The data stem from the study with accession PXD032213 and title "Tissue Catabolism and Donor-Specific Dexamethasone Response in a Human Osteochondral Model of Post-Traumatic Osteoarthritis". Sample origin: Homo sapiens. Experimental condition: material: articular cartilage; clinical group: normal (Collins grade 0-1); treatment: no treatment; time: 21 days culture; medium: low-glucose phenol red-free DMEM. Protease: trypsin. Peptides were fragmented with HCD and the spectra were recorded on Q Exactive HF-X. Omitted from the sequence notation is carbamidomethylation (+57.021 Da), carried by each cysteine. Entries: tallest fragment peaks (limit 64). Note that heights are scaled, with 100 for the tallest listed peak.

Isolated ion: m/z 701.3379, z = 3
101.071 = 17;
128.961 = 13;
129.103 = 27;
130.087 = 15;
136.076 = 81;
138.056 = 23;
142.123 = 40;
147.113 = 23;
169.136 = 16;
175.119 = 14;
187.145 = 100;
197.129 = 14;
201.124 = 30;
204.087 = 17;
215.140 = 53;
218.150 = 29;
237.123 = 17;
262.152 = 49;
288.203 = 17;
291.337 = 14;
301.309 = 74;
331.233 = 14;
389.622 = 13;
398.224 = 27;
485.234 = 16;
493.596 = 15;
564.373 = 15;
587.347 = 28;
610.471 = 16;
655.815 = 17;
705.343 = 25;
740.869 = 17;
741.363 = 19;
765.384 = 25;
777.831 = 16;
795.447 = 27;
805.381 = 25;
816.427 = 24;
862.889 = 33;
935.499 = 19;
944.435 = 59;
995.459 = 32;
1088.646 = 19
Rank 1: LTYDEAVQACLNDGAQIAK + a sodium ion in place of a proton (+21.982 Da) (site open) (prob. 90%)
Protein match: Hyaluronan and proteoglycan link protein 1 (HAPLN1, P10915)
Protein's organism: Homo sapiens
Peak assignments:
y1: 147.113
y2: 218.150
y3: 331.233
y6: 587.347
y12(2+): 655.815
y13(2+): 705.343
y14(2+): 740.869
y15(2+): 805.381
y16(2+): 862.889
y17(2+): 944.435
b2: 215.140
y1-18: 129.103
y1-17: 130.087
y2-17: 201.124
b2-18: 197.129
a2: 187.145
immonium Q: 101.071
immonium Y: 136.076